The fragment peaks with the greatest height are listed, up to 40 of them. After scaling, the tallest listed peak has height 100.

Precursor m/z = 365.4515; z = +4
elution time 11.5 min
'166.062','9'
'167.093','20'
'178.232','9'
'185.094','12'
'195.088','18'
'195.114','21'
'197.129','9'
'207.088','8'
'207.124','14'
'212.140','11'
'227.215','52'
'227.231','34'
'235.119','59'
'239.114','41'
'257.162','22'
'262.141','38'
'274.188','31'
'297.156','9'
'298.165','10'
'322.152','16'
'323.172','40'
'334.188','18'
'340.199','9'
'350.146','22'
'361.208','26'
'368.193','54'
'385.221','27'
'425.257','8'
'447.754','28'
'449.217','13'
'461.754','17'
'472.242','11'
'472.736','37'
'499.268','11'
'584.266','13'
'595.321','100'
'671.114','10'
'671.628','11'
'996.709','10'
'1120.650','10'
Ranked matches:
1) KGAQLQTHPHVDK, 90%
Mods: none | Molecular formula: C63H103N21O19 | Theoretical neutral mass: 1457.7739 Da | Explained intensity: 39% | Bonds covered: 5 of 12 | Protein: Coatomer subunit delta (arcn1b, Q7ZU89) | Residues: 322-334 | Taxon: Danio rerio
Ions assigned: [(257.162, "b3"), (262.141, "y2"), (298.165, "y5++"), (334.188, "internal PHV"), (361.208, "y3"), (368.193, "b4-NH3"), (385.221, "b4"), (449.217, "internal PHVD"), (472.242, "y8-H2O++"), (472.736, "y8-NH3++"), (595.321, "y5")]

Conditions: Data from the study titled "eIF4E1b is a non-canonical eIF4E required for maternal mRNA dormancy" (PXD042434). Organism(s): Danio rerio. Proteins were proteolysed with trypsin. The method of fragmentation was HCD.